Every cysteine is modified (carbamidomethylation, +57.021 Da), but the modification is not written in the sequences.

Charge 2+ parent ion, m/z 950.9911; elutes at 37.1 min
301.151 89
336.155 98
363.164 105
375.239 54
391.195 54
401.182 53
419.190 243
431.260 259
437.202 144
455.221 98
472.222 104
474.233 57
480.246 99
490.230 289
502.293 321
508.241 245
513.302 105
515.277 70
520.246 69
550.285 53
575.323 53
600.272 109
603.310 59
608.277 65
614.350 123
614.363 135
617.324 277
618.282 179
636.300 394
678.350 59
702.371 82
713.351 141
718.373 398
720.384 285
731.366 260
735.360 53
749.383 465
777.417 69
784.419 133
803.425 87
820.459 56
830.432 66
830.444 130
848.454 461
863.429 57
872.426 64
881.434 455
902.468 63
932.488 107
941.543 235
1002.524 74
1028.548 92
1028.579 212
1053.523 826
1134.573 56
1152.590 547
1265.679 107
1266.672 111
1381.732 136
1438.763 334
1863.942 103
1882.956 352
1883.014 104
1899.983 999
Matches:
1. AYTTAQLVTAYTN[+0.9840]ANLGK: 98%
PTMs: deamidation on N13
Formula: C84H133N21O29
Theoretical neutral mass: 1899.9578 Da
Error: +5.2 ppm
Share of listed intensity explained: 56%
Bonds covered: 11 of 17
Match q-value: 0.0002
Order not shown by the fragments: A1-T3, T9-A10, N15-K18
Identified fragments: [(431.260, "y4"), (502.293, "y5 +A"), (617.324, "y6 +N[+0.9840]"), (718.373, "y7 +T"), (881.434, "y8 +Y"), (1053.523, "y10 +TA"), (1152.590, "y11 +V"), (1265.679, "y12 +L"), (336.155, "b3 +AYT"), (437.202, "b4 +T"), (508.241, "b5 +A"), (636.300, "b6 +Q"), (749.383, "b7 +L"), (848.454, "b8 +V"), (863.429, "y8-H2O"), (1134.573, "y11-H2O"), (419.190, "b4-H2O"), (490.230, "b5-H2O"), (618.282, "b6-H2O"), (731.366, "b7-H2O"), (830.444, "b8-H2O"), (1002.524, "b10-H2O"), (480.246, "a5"), (820.459, "a8"), (301.151, "int. TAQ"), (1266.672, "y12 isotope")]

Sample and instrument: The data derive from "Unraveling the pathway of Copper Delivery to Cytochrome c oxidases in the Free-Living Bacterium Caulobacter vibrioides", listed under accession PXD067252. Species: Caulobacter vibrioides NA1000. Sample conditions: strain: NA1000; material: whole cells. The sample was digested using trypsin. Note that the instrument was timsTOF Pro.